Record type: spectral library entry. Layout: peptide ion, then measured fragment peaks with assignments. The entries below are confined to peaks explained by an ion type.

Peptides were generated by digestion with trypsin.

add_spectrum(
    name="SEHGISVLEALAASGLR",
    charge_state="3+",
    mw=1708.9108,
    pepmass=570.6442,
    mzs=[143.117, 157.133, 158.093, 159.113, 171.113, 173.092, 175.119, 185.128, 187.107, 201.087, 215.139, 243.133, 271.177, 314.171, 328.198, 345.224, 354.140, 411.161, 412.217, 415.229, 432.256, 476.743, 486.267, 496.251, 503.294, 512.259, 524.246, 556.323, 557.308, 574.331, 593.268, 611.277, 687.413, 692.336, 710.346, 758.453, 795.436, 805.415, 823.428, 887.492, 934.455, 952.473, 1005.503, 1023.506],
    intensities=[45, 90, 81, 29, 44, 31, 247, 104, 30, 33, 45, 97, 42, 45, 48, 165, 60, 111, 37, 49, 343, 89, 30, 48, 666, 48, 175, 31, 29, 999, 120, 132, 297, 310, 203, 204, 26, 30, 193, 142, 26, 231, 30, 198],
    annotation=["int. GI-28", "int. AL-28", "y1-17", "int. SV-28", "int. GI", "int. EA-28", "y1", "int. AL", "int. SV", "int. EA", "int. LE-28", "int. LE", "y2-17", "int. LEA", "y3-17", "y3", "b3", "b4", "b8^2+", "y4-17", "y4", "b9^2+", "y5-17", "a5", "y5", "b10^2+", "b5", "y6-18", "y6-17", "y6", "b6-18", "b6", "y7", "b7-18", "b7", "y8", "a8", "b8-18", "b8", "y9", "b9-18", "b9", "b10-18", "b10"]
)
Certainty: 0.99

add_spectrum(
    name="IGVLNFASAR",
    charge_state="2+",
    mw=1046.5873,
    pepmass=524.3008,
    mzs=[120.081, 129.102, 143.118, 157.097, 158.092, 171.113, 175.119, 185.165, 213.160, 228.134, 262.119, 270.181, 316.162, 333.189, 375.203, 404.225, 551.293, 665.336, 778.421, 877.485, 934.511],
    intensities=[519, 197, 122, 85, 93, 879, 469, 192, 67, 202, 83, 340, 87, 173, 70, 418, 442, 999, 914, 146, 633],
    annotation=["imm F", "int. GV-28", "a2", "int. GV", "y1-17", "b2", "y1", "int. VL-28", "int. VL", "int. LN", "int. NF", "b3", "y3-17", "y3", "int. LNF", "y4", "y5", "y6", "y7", "y8", "y9"]
)
Certainty: 0.99

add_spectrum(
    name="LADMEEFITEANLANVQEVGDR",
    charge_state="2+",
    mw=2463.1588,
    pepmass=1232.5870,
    mzs=[120.081, 157.133, 175.119, 219.080, 247.074, 259.093, 261.090, 261.159, 277.118, 290.145, 300.155, 347.167, 376.116, 388.149, 390.132, 406.160, 429.206, 431.197, 446.237, 447.153, 505.159, 537.199, 558.255, 560.241, 575.281, 686.317, 689.281, 703.337, 802.404, 836.348, 899.419, 916.448, 987.482, 1100.564, 1214.614, 1285.648, 1397.667, 1414.694, 1515.737, 1628.825, 1775.896],
    intensities=[90, 51, 582, 80, 103, 59, 162, 60, 83, 56, 394, 384, 113, 65, 185, 181, 52, 52, 252, 91, 118, 66, 74, 101, 148, 63, 170, 268, 131, 183, 59, 336, 427, 250, 374, 560, 71, 332, 999, 330, 201],
    annotation=["imm F", "a2", "y1", "int. DM-28", "int. DM", "int. EE", "int. ME", "int. FI", "int. EF", "y2", "b3", "y3", "int. DME", "int. EEF-18", "int. MEE", "int. EEF", "y4-17", "b4", "y4", "int. ADME", "int. DMEE", "int. MEEF", "y5-17", "b5", "y5", "y6-17", "b6", "y6", "y7", "b7", "y8-17", "y8", "y9", "y10", "y11", "y12", "y13-17", "y13", "y14", "y15", "y16"]
)
Certainty: 0.99

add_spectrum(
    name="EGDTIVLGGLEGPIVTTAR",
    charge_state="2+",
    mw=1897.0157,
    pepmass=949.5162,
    mzs=[175.119, 185.165, 187.144, 197.129, 213.160, 215.139, 217.082, 243.132, 246.156, 274.103, 284.088, 302.098, 314.208, 347.203, 385.135, 403.146, 448.251, 488.236, 498.220, 516.229, 547.321, 587.305, 597.286, 615.298, 757.459, 814.478, 943.521, 1056.603, 1113.626, 1170.647, 1283.732, 1382.801],
    intensities=[195, 59, 66, 46, 65, 130, 51, 50, 54, 64, 64, 92, 70, 47, 323, 160, 127, 124, 219, 177, 60, 43, 100, 97, 93, 456, 260, 97, 277, 999, 678, 400],
    annotation=["y1", "int. IV-28", "int. TI-28", "int. TI-18", "int. IV", "int. TI", "int. DT", "int. LE", "y2", "a3", "b3-18", "b3", "int. TIV", "y3", "b4-18", "b4", "y4", "a5", "b5-18", "b5", "y5", "a6", "b6-18", "b6", "y7", "y8", "y9", "y10", "y11", "y12", "y13", "y14"]
)
Certainty: 0.99